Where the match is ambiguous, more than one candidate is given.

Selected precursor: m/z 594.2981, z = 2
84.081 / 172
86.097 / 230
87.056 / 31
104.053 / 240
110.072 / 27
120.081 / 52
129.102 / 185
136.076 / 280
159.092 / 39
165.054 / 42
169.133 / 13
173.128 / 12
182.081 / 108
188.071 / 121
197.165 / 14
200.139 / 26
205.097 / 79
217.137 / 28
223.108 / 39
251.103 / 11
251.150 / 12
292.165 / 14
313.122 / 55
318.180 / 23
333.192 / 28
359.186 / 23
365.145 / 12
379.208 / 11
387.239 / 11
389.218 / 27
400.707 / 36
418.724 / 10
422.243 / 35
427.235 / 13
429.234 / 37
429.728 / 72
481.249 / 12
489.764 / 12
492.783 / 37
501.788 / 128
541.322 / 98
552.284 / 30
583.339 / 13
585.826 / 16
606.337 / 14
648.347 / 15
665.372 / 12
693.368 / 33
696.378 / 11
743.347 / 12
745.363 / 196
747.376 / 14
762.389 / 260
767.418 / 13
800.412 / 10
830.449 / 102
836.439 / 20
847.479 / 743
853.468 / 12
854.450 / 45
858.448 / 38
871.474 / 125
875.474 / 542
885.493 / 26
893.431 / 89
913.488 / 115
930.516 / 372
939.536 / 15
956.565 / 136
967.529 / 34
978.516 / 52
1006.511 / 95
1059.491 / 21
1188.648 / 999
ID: KSREFNLMY
How sure: 99%
Modified residues: none; Formula: C53H82N14O15S; Theoretical neutral mass: 1186.5805 Da; Precursor error: +1.0 ppm; Bonds covered: 5 of 8; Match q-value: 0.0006; From protein: Interferon regulatory factor 6 (IRF6, O14896); Protein's organism: Homo sapiens; Residues whose order the peaks leave open: S2-F5
Peak identities: 847.479 (a7); 875.474 (b7); 136.076 (imm Y); 762.389 (b6); 104.053 (imm M); 86.097 (imm L/I); 745.363 (b6-NH3); 84.081 (imm K-NH3); 182.081 (y1); 1006.511 (b8); 429.728 (b7-NH3(2+)); 313.122 (y2); 978.516 (a8); 120.081 (imm F); 858.448 (b7-NH3); 429.234 (b7-H2O(2+)); 87.056 (imm N); 1059.491 (y8); 648.347 (b5)

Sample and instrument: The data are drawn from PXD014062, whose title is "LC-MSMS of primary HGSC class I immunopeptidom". The sample was obtained from Homo sapiens. The peptides went into the measurement without being digested by a protease. Measured on Q Exactive HF.